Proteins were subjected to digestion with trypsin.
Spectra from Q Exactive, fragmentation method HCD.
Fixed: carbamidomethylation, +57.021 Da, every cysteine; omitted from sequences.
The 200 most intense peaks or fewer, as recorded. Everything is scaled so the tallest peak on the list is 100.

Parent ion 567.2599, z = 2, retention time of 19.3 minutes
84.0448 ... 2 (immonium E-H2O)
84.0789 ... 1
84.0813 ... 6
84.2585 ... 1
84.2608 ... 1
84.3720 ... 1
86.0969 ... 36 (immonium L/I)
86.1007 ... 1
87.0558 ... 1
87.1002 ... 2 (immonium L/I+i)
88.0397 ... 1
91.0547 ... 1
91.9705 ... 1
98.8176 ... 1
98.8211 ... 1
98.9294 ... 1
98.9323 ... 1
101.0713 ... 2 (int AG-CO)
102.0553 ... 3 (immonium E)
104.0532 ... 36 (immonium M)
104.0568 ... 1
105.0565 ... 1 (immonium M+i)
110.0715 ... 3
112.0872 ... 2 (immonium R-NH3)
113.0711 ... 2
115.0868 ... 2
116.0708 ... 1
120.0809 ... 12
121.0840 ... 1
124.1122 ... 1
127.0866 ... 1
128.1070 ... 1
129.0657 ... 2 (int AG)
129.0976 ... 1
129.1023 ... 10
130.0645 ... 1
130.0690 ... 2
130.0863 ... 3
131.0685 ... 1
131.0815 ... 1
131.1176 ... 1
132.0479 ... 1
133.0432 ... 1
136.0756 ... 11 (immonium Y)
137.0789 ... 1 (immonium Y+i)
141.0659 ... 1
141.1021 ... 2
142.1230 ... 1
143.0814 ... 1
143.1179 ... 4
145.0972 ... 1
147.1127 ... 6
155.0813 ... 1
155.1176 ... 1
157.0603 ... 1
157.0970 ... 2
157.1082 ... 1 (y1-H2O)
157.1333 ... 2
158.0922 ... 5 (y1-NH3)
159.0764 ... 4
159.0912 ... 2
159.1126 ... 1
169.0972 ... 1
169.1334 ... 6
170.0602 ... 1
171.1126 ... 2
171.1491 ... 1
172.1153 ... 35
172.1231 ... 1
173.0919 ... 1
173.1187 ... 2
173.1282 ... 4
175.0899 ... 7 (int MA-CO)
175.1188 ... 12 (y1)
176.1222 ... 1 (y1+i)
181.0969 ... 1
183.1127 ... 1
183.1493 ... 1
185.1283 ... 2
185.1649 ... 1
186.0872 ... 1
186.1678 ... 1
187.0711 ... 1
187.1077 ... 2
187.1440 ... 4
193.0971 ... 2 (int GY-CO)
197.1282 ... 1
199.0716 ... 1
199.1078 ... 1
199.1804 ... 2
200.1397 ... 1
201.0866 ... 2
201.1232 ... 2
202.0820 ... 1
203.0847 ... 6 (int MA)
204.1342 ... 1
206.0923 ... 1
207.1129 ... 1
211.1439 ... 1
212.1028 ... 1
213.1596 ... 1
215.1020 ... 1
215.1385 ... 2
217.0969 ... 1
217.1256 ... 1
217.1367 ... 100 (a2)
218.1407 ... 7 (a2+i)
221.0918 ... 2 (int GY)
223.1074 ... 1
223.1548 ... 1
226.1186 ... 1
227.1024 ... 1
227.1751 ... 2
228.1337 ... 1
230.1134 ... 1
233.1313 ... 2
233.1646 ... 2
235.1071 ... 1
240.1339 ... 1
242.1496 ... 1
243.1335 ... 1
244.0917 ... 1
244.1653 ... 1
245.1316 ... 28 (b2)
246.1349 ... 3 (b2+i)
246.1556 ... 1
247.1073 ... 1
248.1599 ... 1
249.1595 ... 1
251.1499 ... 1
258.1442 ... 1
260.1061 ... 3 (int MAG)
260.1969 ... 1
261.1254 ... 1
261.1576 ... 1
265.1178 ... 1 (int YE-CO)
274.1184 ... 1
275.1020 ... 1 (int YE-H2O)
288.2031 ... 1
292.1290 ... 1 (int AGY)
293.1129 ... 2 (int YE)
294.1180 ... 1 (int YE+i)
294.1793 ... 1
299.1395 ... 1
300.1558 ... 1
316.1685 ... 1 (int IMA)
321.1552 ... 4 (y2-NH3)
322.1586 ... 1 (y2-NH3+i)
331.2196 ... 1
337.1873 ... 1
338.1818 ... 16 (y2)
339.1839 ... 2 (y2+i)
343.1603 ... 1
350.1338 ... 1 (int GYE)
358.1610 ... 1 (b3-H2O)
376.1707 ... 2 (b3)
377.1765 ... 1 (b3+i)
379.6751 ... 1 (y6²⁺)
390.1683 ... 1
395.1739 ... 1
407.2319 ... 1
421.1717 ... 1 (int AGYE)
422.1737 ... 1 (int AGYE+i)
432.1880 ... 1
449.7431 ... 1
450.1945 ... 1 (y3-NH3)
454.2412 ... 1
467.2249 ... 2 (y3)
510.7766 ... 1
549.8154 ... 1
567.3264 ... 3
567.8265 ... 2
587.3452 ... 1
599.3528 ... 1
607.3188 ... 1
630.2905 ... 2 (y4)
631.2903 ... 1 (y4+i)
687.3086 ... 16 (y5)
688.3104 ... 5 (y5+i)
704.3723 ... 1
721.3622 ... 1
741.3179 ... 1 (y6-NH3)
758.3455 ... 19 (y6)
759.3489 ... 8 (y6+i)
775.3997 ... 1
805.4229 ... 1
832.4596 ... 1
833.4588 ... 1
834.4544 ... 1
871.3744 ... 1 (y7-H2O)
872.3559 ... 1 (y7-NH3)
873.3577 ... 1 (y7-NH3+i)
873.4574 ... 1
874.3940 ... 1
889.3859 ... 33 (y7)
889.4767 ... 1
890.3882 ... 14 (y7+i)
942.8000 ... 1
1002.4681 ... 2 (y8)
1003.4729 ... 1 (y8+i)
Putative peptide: MIMAGYEYR
Probability: 0.99
Matched intensity: 67% | Measured neutral mass: 1132.505 Da | Stretches of unproven order: none